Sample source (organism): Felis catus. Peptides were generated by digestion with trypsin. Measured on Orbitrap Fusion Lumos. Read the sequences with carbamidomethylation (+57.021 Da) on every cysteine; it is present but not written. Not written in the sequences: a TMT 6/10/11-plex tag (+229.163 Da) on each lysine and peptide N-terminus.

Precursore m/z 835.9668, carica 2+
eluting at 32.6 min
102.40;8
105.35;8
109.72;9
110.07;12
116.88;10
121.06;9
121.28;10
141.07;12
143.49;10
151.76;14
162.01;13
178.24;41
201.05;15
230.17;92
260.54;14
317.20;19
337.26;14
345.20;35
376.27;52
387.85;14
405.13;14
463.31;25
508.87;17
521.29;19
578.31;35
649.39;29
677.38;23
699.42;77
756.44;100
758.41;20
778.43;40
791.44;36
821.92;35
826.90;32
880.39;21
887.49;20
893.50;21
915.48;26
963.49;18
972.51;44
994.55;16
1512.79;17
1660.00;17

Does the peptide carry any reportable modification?
No.

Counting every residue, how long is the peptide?
Its length is 12 residues.

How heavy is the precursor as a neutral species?
Subtract 1.00728 from the m/z and multiply the result by 2: 1669.919 Da.

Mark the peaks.
376.27 (y1); 699.42 (y4); 756.44 (y5); 893.50 (y6); 994.55 (y7); 317.20 (b1); 521.29 (b3); 578.31 (b4); 677.38 (b5); 778.43 (b6); 915.48 (b7); 972.51 (b8); 649.39 (a5); 887.49 (a7); 110.07 (Imm-H); 230.17 (tag ion)

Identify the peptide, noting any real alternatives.
SFGGVTHGPPEK (confidence 99%)

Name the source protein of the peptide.
Very long-chain specific acyl-CoA dehydrogenase, mitochondrial (ACADVL, A0ABI7XNW4), residues 287 to 298.

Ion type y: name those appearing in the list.
y1, y4, y5, y6 and y7.